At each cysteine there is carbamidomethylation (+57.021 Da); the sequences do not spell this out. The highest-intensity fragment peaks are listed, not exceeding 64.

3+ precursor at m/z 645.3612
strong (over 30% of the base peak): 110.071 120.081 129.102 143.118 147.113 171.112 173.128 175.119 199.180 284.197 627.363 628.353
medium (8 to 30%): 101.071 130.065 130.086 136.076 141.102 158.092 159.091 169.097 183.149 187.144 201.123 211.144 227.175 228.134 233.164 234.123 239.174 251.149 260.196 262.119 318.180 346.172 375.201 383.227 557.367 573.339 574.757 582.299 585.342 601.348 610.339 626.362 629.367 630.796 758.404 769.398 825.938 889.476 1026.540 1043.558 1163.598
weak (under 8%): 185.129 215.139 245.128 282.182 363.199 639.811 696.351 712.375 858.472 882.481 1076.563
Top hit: GLLINFIHHNW[Dioxidation]PSLLK, strong, 90%
Mods: dioxidation on W11
Theoretical neutral mass: 1933.0574 Da
Error: +2.3 ppm
Bond coverage: 11 of 15
Protein match: DNA topoisomerase 2-beta (TOP2B, Q02880)
Protein's organism: Homo sapiens
Measured neutral mass: 1933.062 Da
Residues whose order the peaks leave open: G1-L2, F6-I7, N10-W11, P12-S13
Labelled peaks: 120.08 immonium F; 143.12 a2; 129.10 y1-H2O; 171.11 b2; 110.07 immonium H; 147.11 y1; 284.20 b3; 769.40 y12 2+; 159.09 immonium W; 1026.54 y8; 582.30 y9 2+; 260.20 y2; 130.09 y1-NH3; 889.48 y7; 375.20 internal INF; 1163.60 y9; 825.94 y13 2+; 187.14 y3 2+; 758.40 y6-NH3; 557.37 y5; 712.38 y11 2+; 882.48 y14 2+

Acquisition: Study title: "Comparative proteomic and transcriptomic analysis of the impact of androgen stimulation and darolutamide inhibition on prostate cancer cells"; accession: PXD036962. The sample material stems from Homo sapiens. Sample details: strain: VCaP; material: prostate cancer cell line. Protein cleavage by trypsin. Instrument: Q Exactive Plus, HCD.